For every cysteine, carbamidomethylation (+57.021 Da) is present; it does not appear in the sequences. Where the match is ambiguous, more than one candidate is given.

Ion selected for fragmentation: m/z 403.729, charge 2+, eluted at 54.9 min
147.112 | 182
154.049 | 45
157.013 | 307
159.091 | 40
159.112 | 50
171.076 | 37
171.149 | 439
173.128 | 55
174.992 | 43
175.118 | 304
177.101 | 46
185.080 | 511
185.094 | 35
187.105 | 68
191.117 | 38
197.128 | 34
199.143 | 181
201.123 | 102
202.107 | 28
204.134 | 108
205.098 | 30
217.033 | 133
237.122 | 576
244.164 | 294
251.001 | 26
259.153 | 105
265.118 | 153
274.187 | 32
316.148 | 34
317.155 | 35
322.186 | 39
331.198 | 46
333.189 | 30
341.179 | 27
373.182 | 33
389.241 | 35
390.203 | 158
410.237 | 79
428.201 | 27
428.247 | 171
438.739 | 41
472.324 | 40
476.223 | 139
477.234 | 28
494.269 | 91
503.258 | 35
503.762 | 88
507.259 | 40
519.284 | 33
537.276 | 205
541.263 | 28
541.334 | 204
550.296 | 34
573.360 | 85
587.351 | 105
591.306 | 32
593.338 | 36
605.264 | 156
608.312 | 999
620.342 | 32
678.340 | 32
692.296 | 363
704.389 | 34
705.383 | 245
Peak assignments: [(175.12, "y1 +R"), (333.19, "y3 +AS"), (537.28, "y5 +FG"), (608.31, "y6 +A"), (199.14, "b2 +VV"), (373.18, "y4-NH3"), (171.15, "a2")]
Proposed peptide: VVAFGASR
Certainty: almost certain
PTMs: none
Elemental formula: C36H59N11O10
Bonds covered: 4 of 7
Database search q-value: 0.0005
From protein: PilC bacterial type II secretion system protein (pilC, Q6MMW2)
Residues: 42-49
Species: Bdellovibrio bacteriovorus
Stretches of unproven order: F4-G5, A6-S7

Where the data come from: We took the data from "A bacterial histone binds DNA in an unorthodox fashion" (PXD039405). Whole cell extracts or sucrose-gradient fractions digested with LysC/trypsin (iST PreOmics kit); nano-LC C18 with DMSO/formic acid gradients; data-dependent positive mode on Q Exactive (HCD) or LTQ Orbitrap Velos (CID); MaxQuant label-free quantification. Sample conditions: organism: Bdellovibrio bacteriovorus; material: cells; extract: whole cell extract; method: Q Exactive, HCD, 120 min gradient. enzyme=trypsin. Fragmentation used: HCD.